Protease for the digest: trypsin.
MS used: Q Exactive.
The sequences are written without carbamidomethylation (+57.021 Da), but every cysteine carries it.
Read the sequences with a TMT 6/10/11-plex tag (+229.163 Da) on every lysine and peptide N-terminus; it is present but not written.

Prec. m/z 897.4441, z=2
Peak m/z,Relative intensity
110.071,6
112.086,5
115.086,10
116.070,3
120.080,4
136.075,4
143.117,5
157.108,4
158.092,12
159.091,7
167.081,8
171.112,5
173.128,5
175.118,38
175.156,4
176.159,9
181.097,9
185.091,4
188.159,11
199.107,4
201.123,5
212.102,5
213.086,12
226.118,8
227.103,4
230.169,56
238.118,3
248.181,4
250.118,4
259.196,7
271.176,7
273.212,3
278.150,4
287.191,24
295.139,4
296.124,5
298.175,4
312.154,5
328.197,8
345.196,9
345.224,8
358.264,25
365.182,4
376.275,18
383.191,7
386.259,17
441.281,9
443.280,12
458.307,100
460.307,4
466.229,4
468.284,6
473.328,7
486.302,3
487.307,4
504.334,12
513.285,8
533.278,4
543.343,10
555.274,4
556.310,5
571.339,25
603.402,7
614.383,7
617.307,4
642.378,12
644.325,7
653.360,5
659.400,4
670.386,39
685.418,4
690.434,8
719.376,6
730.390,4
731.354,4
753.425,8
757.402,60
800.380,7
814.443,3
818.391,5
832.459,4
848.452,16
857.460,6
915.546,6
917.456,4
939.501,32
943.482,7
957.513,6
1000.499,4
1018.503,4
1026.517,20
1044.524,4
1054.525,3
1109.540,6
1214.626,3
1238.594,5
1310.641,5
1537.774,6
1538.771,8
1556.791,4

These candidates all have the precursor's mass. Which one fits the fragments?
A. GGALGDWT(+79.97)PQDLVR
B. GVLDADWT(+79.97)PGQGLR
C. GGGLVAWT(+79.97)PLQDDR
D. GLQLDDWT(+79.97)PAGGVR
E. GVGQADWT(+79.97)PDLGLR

It's E: GVGQADWT(+79.97)PDLGLR. b and y ions that find a matching peak: 2 for A, 6 for B, 2 for C, 3 for D and 11 for E.

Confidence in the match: 0.99
Annotation: 112.086 = R-NH3 immonium, 143.117 = int. LG-CO, 157.108 = y(1)-H2O, 158.092 = y(1)-NH3, 159.091 = W immonium, 171.112 = int. LG, 175.118 = y(1), 185.091 = int. PD-CO, 213.086 = int. PD, 230.169 = whole tag, 259.196 = a(1), 271.176 = y(2)-NH3, 287.191 = b(1), 328.197 = y(3)-NH3, 345.224 = y(3), 358.264 = a(2), 383.191 = int. PDLG, 386.259 = b(2), 441.281 = y(4)-NH3, 443.280 = b(3), 458.307 = y(4), 543.343 = a(4), 556.310 = y(5)-NH3, 571.339 = b(4), 614.383 = a(5), 642.378 = b(5), 653.360 = y(6)-NH3, 670.386 = y(6), 753.425 = y(7)-H3PO4, 757.402 = b(6), 848.452 = precursor-H3PO4^2+, 939.501 = y(8)-H3PO4, 943.482 = b(7), 1026.517 = b(8)-H3PO4, 1054.525 = y(9)-H3PO4, 1238.594 = b(10)-H3PO4, 1310.641 = y(12)-H3PO4